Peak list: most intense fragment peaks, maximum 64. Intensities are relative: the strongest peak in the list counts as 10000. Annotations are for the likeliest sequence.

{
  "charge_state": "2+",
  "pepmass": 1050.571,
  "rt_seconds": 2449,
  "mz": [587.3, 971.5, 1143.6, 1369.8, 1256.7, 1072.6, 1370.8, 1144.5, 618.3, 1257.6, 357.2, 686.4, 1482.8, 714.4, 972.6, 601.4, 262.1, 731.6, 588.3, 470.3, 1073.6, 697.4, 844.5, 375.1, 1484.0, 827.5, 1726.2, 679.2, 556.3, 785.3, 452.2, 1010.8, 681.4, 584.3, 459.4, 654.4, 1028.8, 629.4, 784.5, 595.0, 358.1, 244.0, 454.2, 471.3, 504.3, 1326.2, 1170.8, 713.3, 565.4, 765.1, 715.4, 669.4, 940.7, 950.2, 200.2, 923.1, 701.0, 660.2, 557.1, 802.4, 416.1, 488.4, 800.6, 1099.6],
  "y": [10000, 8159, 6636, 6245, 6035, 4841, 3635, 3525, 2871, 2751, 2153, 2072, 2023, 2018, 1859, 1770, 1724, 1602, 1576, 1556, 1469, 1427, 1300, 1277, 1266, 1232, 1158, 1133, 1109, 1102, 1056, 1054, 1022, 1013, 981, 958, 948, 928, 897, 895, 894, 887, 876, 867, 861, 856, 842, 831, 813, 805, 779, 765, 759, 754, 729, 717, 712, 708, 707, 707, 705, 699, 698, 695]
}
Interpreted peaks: y5 587.3, y9 971.5, y10 +T 1072.6, y11 +A 1143.6, y12 +I 1256.7, y13 +I 1369.8, y14 +I 1482.8, y16 +NE 1726.2, b2 +FN 262.1, b3 +I 375.1, b5 +NE 618.3, b7 +II 844.5, b2-H2O 244.0, b3-H2O 357.2, b5-NH3 601.4, b6-H2O 713.3, b6-NH3 714.4, b7-NH3 827.5, y5 M+1 588.3, b6-NH3 M+1 715.4, y9 M+1 972.6, y10 M+1 1073.6, y11 M+1 1144.5, y12 M+1 1257.6, y13 M+1 1370.8, y14 M+1 1484.0
Leading candidate: FNINEIIIATPTADPTTLR
Confidence: near certain, 99%
Formula: C94H154N24O30
Calculated mass: 2099.1263 Da
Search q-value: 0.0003
Observed mass: 2099.127 Da

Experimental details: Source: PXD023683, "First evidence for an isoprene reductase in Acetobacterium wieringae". The sample: organism: enrichment culture (Acetobacterium wieringae and Comamonas sp.); material: cells; medium: H2/bicarbonate minimal medium; treatment: isoprene; time: 10 days. The digesting enzyme was trypsin. Peptides were fragmented with HCD and the spectra were recorded on Orbitrap Fusion Lumos. Fragments were measured at unit resolution, so match them within 0.5 m/z.